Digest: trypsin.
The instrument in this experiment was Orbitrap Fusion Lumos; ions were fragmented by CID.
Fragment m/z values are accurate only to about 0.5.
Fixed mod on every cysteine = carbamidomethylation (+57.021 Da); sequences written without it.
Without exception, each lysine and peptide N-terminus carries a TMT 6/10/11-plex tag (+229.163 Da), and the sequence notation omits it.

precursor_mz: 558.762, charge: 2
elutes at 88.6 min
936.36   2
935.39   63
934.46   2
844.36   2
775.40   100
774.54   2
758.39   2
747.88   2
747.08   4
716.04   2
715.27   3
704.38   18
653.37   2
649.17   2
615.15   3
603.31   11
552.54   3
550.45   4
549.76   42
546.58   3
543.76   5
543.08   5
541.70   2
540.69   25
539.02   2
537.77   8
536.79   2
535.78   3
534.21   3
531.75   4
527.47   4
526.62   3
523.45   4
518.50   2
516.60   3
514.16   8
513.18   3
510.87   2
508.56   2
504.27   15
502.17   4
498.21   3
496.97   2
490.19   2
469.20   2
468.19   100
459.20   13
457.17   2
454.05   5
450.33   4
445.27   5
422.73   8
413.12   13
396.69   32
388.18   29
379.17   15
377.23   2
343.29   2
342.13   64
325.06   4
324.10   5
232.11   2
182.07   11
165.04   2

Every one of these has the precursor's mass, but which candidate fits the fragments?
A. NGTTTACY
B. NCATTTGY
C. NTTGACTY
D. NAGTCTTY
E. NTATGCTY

Best fit: A
Count the b and y ions that match: 11 for A, 3 for B, 6 for C, 3 for D and 4 for E.

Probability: 99%
Explained peaks:
* 182.07 = y1
* 342.13 = y2
* 413.12 = y3
* 514.16 = y4
* 615.15 = y5
* 502.17 = b3
* 603.31 = b4
* 704.38 = b5
* 775.40 = b6
* 935.39 = b7
* 165.04 = y1-NH3
* 324.10 = y2-H2O
* 758.39 = b6-NH3
* 549.76 = p-H2O^2
* 936.36 = b7 isotope